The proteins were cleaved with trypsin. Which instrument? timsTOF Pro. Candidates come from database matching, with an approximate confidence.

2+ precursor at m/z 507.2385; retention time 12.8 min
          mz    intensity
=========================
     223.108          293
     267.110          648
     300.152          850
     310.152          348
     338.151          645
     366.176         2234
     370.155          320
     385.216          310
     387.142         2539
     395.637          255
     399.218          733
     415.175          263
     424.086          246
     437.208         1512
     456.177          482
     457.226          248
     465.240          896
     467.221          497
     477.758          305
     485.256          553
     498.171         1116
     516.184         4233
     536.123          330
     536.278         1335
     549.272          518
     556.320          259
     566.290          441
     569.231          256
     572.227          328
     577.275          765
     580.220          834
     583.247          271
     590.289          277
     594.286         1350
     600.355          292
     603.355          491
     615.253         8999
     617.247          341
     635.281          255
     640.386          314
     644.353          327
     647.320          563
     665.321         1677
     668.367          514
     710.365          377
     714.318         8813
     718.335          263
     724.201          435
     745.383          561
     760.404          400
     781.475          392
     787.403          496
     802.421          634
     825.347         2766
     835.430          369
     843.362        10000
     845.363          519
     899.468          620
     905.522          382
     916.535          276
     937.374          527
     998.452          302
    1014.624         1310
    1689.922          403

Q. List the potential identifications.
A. GLEVVEHAC(cam)
Estimated confidence: 99%

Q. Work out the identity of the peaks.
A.
y(7) 843.362
y(5) 615.253
y(6) 714.318
y(4) 516.184
y(7)-H2O 825.347
y(3) 387.142
int VEH 366.176
int VEHA 437.208
y(4)-H2O 498.171
int VVEH 465.240
b(3) 300.152
b(4) 399.218
b(8) 835.430
int EVVE 457.226